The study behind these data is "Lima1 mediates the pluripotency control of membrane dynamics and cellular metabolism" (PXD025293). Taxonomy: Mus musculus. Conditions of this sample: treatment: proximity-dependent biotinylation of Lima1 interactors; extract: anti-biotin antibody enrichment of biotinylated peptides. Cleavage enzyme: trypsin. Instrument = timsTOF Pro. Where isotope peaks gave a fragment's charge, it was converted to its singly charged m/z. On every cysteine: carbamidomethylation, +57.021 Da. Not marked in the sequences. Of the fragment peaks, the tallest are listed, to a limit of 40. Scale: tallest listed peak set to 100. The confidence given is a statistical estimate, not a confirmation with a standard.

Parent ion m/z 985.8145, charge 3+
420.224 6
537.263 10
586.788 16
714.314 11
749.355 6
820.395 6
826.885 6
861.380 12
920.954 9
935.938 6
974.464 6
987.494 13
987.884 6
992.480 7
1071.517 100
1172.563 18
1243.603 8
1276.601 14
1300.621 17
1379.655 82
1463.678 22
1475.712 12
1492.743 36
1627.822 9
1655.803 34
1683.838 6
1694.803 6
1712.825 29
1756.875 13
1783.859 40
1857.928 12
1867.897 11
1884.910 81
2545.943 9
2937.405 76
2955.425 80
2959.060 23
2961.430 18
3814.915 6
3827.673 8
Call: NWPHVDTLSTLDLYGATPIFM(+15.99)EQYK
How sure: strong, 90%
PTMs: oxidation on M21 | Chemical formula: C136H199N31O41S | Theoretical neutral mass: 2954.4160 Da | Bond coverage: 9 of 24 | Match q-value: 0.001 | Species: Mus musculus | Neutral mass: 2954.422 Da
Peaks accounted for:
420.224 6 y3-H2O
537.263 10 ?
586.788 16 y9 2+
714.314 11 y5
749.355 6 ?
820.395 6 ?
826.885 6 ?
861.380 12 y6
920.954 9 ?
935.938 6 ?
974.464 6 y7
987.494 13 ?
987.884 6 ?
992.480 7 ?
1071.517 100 y8
1172.563 18 y9
1243.603 8 y10
1276.601 14 ?
1300.621 17 y11
1379.655 82 b12
1463.678 22 y12
1475.712 12 b13-NH3
1492.743 36 b13
1627.822 9 ?
1655.803 34 b14
1683.838 6 ?
1694.803 6 b15-H2O
1712.825 29 b15
1756.875 13 ?
1783.859 40 b16
1857.928 12 ?
1867.897 11 b17-NH3
1884.910 81 b17
2545.943 9 ?
2937.405 76 ?
2955.425 80 precursor
2959.060 23 ?
2961.430 18 ?
3814.915 6 ?
3827.673 8 ?